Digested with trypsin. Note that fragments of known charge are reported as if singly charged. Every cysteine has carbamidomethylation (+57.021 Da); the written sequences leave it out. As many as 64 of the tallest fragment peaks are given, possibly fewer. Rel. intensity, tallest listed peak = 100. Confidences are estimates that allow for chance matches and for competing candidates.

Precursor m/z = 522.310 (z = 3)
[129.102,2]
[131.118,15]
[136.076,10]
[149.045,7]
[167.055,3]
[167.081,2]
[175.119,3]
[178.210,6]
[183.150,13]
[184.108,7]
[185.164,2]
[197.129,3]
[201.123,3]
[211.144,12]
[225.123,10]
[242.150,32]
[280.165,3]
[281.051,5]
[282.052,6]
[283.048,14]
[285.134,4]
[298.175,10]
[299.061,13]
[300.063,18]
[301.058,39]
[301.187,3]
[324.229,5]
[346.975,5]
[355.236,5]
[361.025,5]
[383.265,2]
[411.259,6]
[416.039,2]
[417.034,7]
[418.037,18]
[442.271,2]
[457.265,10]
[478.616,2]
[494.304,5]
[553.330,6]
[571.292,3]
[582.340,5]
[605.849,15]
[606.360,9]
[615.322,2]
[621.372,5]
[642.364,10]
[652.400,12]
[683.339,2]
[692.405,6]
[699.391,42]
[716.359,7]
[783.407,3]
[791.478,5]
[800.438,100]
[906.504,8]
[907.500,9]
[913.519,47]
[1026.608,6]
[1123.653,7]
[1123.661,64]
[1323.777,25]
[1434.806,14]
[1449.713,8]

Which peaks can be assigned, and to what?
y_1-18 129.102; int(PI-28) 183.150; int(LS) 201.123; int(PI) 211.144; b_2-17 225.123; b_2 242.150; int(LSP-18) 280.165; int(LSP) 298.175; y_3 301.187; int(PII) 324.229; b_3 355.236; int(LSPI) 411.259; b_4 442.271; y_9^2+ 457.265; y_11-18^2+ 553.330; y_12^2+ 605.849; y_6 642.364; b_6 652.400; y_7 699.391; y_8-17 783.407; y_8 800.438; y_9 913.519; y_10 1026.608; y_11 1123.661; y_13 1323.777; y_14-17 1434.806

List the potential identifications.
LQLSPIITGGQRPGK
Probability: 99%

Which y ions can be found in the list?
y3, y6, y7, y8, y9, y10, y11, y12 and y13.

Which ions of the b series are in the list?
b2, b3, b4 and b6.

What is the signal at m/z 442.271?
m/z 442.271, ion b_4, the first 4 residues (LQLS), charge 1+.

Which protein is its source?
Mediator of RNA polymerase II transcription subunit 1 (LOC113498586, A0A7E5W2F2, Trichoplusia ni), residues 306 to 320.